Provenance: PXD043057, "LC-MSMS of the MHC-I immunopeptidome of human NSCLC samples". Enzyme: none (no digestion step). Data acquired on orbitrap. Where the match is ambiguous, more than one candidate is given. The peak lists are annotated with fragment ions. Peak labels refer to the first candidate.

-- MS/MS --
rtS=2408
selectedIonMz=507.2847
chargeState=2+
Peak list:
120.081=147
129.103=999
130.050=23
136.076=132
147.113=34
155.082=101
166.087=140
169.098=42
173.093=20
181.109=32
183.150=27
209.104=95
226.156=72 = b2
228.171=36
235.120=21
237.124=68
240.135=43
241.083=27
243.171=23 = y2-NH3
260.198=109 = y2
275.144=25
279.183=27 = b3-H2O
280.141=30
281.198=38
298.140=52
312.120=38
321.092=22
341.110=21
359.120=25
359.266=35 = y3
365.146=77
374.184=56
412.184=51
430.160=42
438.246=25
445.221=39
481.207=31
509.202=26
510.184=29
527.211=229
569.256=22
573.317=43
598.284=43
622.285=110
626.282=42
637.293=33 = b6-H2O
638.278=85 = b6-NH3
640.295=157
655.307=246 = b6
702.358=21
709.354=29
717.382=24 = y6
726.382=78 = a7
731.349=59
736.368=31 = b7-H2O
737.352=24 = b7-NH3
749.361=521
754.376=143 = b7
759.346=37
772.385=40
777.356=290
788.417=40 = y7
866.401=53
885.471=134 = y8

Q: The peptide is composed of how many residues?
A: A total of 9 residues.

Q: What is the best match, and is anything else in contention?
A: KPAENDVKL
Confidence in the match: very strong, 99%